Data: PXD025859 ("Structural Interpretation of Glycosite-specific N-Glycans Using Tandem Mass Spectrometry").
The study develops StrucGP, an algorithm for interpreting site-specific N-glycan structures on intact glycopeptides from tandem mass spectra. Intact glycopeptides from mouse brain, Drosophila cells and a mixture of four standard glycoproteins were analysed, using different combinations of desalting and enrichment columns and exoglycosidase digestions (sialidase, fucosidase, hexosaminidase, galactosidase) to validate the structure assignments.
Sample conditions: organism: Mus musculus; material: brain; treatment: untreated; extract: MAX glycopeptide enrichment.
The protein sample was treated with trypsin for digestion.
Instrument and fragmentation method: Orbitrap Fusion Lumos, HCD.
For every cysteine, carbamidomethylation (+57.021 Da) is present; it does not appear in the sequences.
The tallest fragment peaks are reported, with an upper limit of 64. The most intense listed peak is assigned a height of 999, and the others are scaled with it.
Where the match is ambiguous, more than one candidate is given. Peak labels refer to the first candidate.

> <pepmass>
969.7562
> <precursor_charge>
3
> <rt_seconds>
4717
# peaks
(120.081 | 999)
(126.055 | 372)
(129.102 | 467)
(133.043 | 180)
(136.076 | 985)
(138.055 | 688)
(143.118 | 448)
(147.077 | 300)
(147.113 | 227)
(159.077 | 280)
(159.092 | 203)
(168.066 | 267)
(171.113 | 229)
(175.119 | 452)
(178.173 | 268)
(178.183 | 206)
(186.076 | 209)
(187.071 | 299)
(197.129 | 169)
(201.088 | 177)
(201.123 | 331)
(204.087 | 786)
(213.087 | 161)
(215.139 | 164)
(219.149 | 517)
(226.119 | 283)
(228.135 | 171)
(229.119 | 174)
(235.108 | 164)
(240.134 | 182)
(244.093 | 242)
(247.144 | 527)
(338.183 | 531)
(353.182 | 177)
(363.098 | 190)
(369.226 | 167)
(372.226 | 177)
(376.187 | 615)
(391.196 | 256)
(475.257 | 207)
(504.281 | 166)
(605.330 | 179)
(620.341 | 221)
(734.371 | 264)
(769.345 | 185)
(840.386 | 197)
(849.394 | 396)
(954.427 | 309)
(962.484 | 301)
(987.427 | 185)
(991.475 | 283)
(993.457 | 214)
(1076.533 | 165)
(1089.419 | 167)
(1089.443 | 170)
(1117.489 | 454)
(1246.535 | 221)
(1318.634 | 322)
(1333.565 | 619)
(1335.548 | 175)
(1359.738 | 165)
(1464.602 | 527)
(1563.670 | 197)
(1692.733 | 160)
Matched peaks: F immonium 120.081, C(cam) immonium 133.043, Y immonium 136.076, a2 143.118, y2 147.077, b2 171.113, y3-H2O 244.093, int SCD 363.098, b5 504.281, b6 605.330, b7 734.371, b8 849.394, b10 1076.533
Potential peptides:
* GILGYTEDQVVSCDFNSNSHSSTFDAG (90%)
Modifications: only the fixed ones | Calculated mass: 2906.2301 Da | Explained intensity: 24% | Backbone bonds with an ion: 7 of 26 | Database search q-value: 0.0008 | Observed mass: 2906.247 Da | Residues the ladder does not order: G1-I2, L3-Y5, Q9-V10, V11-D25, A26-G27